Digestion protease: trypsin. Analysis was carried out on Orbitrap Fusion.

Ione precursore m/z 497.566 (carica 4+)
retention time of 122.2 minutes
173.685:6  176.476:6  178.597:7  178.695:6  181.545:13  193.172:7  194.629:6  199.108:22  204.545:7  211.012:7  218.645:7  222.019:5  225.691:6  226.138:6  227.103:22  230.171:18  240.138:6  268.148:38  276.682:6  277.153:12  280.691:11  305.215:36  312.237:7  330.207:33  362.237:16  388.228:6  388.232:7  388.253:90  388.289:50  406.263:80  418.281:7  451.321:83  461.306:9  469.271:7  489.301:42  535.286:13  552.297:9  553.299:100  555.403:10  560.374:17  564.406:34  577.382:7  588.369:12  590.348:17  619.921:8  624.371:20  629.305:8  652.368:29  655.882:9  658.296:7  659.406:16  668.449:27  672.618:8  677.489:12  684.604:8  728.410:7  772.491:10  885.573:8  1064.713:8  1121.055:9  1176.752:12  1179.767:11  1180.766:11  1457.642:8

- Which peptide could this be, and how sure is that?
  [TMTpro]-TM[Oxidation]VPEK[TMTpro]LLK[TMTpro] (confidence 99%)

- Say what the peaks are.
  305.22 [cleaved tag] | 406.26 [b1] | 451.32 [y1] | 489.30 [b2-CH4SO] | 535.29 [b2-H2O] | 553.30 [b2] | 555.40 [y4(2+)] | 564.41 [y2] | 588.37 [b3-CH4SO] | 619.92 [y5(2+)] | 624.37 [a3] | 652.37 [b3] | 655.88 [b6(2+)] | 659.41 [int PEK[TMTpro]] | 668.45 [y6(2+)] | 677.49 [y3] | 772.49 [int PEK[TMTpro]L] | 885.57 [int PEK[TMTpro]LL]

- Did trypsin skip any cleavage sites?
  1 left uncut: after K6.

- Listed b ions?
  b1, b2, b3 and b6.

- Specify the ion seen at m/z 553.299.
  mz=553.299; ion=b2; description=the first 2 residues (TM), charge 1+